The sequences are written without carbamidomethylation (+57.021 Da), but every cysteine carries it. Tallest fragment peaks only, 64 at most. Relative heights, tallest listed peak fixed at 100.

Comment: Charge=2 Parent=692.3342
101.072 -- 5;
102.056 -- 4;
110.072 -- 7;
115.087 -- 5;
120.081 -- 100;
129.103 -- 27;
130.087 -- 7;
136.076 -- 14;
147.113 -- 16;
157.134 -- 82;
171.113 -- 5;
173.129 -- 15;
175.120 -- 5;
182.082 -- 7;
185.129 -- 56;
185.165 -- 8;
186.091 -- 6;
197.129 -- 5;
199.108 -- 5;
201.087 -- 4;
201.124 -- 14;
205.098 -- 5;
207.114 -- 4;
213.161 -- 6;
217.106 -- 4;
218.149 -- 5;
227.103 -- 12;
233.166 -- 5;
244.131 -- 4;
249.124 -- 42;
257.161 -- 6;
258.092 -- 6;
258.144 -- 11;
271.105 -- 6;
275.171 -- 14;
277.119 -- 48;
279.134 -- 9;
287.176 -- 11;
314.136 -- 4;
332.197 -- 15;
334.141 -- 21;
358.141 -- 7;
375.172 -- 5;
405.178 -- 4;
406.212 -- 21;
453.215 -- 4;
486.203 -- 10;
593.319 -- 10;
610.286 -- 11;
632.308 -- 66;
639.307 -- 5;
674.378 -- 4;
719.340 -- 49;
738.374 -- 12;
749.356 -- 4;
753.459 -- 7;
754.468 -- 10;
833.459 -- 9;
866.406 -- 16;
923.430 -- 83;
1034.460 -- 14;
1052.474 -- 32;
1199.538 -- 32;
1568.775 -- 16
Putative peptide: AIFEGFSPEMQK, probability 0.99
Calculated mass: 1382.6540 Da | Precursor mass error: -0.1 ppm | Share of listed intensity explained: 76% | Bond coverage: 9 of 11 | Protein match: Hsp90 chaperone protein kinase-targeting subunit (SMACR_01906, A0A8S8ZTC9) | Location: 407-418 | Protein's organism: Sordaria macrospora | Neutral mass: 1382.654 Da | Order not shown by the fragments: A1-I2, P8-E9
Ions assigned:
101.072 -- 5 immonium Q;
102.056 -- 4 immonium E;
110.072 -- 7 unassigned;
115.087 -- 5 unassigned;
120.081 -- 100 immonium F;
129.103 -- 27 y1-H2O;
130.087 -- 7 y1-NH3;
136.076 -- 14 unassigned;
147.113 -- 16 y1;
157.134 -- 82 a2;
171.113 -- 5 unassigned;
173.129 -- 15 unassigned;
175.120 -- 5 unassigned;
182.082 -- 7 unassigned;
185.129 -- 56 b2;
185.165 -- 8 unassigned;
186.091 -- 6 unassigned;
197.129 -- 5 unassigned;
199.108 -- 5 int(PE-CO);
201.087 -- 4 unassigned;
201.124 -- 14 unassigned;
205.098 -- 5 int(GF);
207.114 -- 4 unassigned;
213.161 -- 6 unassigned;
217.106 -- 4 unassigned;
218.149 -- 5 unassigned;
227.103 -- 12 int(PE);
233.166 -- 5 unassigned;
244.131 -- 4 unassigned;
249.124 -- 42 int(FE-CO);
257.161 -- 6 y2-H2O;
258.092 -- 6 unassigned;
258.144 -- 11 y2-NH3;
271.105 -- 6 unassigned;
275.171 -- 14 y2;
277.119 -- 48 int(FE);
279.134 -- 9 unassigned;
287.176 -- 11 unassigned;
314.136 -- 4 int(SPE);
332.197 -- 15 b3;
334.141 -- 21 int(FEG);
358.141 -- 7 int(PEM);
375.172 -- 5 unassigned;
405.178 -- 4 unassigned;
406.212 -- 21 y3;
453.215 -- 4 y8-H2O++;
486.203 -- 10 int(PEMQ);
593.319 -- 10 unassigned;
610.286 -- 11 unassigned;
632.308 -- 66 y5;
639.307 -- 5 unassigned;
674.378 -- 4 unassigned;
719.340 -- 49 y6;
738.374 -- 12 unassigned;
749.356 -- 4 unassigned;
753.459 -- 7 unassigned;
754.468 -- 10 unassigned;
833.459 -- 9 unassigned;
866.406 -- 16 y7;
923.430 -- 83 y8;
1034.460 -- 14 y9-H2O;
1052.474 -- 32 y9;
1199.538 -- 32 y10;
1568.775 -- 16 unassigned

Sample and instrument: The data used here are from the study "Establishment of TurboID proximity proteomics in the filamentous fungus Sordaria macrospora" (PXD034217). Sample: Sordaria macrospora. Mycelium ground in liquid nitrogen, lysed, SDS-denatured; biotinylated proteins enriched on Strep-Tactin Sepharose, short SDS-PAGE, in-gel trypsin digest, C18 StageTips; nanoLC C18 50 cm, Q Exactive HF, HCD, label-free quantification (MaxQuant). Sample conditions: material: mycelium; medium: Sordaria Westergaard's medium with 50 nM biotin and 40 mg/L arginine; time: 4 days growth; treatment: biotin boost 10 µM, 30 min; extract: biotin affinity purification (Strep-Tactin). Peptides were generated by digestion with trypsin. Run on Q Exactive HF. Charge deconvolution was applied to those fragments whose charge was readable.